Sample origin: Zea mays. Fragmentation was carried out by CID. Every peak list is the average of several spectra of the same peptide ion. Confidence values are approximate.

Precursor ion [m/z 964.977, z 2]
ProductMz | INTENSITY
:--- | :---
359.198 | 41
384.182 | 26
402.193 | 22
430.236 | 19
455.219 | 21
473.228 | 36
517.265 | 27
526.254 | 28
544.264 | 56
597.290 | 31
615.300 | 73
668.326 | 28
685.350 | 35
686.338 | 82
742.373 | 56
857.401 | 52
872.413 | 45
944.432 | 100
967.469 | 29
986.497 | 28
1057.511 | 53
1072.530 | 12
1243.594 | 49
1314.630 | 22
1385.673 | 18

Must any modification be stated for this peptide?
Yes, it has deamidation on N13.

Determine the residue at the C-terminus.
Arginine [R].

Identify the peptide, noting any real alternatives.
  STAAAAAAAWLSN(deam)GPASAPSR (99%)

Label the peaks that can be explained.
359.198	y3
384.182	b5-H2O
402.193	b5
430.236	y4
455.219	b6-H2O
473.228	b6
517.265	y5
526.254	b7-H2O
544.264	b7
597.290	b8-H2O
615.300	b8
668.326	b9-H2O
685.350	y7
686.338	b9
742.373	y8
857.401	y9
872.413	b10
944.432	y10
1057.511	y11
1072.530	b12
1243.594	y12
1314.630	y13
1385.673	y14

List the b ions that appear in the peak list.
b5, b6, b7, b8, b9, b10 and b12.

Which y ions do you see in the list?
y3, y4, y5, y7, y8, y9, y10, y11, y12, y13 and y14.

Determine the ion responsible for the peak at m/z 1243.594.
The identity of the m/z 1243.594 peak is y12: the last 12 residues (WLSNGPASAPSR), charge 1+.